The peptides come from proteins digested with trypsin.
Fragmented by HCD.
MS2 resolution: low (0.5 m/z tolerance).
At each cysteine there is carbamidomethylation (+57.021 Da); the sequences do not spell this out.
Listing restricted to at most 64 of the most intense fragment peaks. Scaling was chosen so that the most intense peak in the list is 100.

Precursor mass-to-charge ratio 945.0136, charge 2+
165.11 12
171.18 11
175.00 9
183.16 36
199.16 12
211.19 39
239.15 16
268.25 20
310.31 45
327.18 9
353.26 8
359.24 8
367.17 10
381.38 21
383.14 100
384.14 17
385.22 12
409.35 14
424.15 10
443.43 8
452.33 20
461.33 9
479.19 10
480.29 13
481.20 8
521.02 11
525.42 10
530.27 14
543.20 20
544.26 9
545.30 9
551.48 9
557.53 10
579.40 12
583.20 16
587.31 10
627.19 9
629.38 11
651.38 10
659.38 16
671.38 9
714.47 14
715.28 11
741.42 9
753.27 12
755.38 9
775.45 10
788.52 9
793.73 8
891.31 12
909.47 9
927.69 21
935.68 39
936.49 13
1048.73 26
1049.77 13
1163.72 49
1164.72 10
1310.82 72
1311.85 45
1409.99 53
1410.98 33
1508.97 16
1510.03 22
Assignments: y(3) = 359.24; y(5) = 530.27; y(6) = 659.38; y(7) = 788.52; y(8) = 935.68; y(9) = 1048.73; y(10) = 1163.72; y(11) = 1310.82; y(12) = 1409.99; y(13) = 1508.97; y(13)++ = 755.38; b(2) = 171.18; b(3) = 268.25; b(4) = 381.38; b(5) = 480.29; b(6) = 579.40; a(5) = 452.33; a(6) = 551.48; y(9) 13C = 1049.77; y(10) 13C = 1164.72; y(11) 13C = 1311.85; y(12) 13C = 1410.98
Top hit: GLPIVVFDIFEEGNLAR
Est. probability: 99%
Modifications: none
Monoisotopic mass: 1888.0094 Da
Precursor mass error: +1.7 ppm
Bonds covered: 12 of 16
Species: Deinococcus radiodurans
Neutral mass: 1888.013 Da
Order not shown by the fragments: G1-L2, G13-N14, L15-R17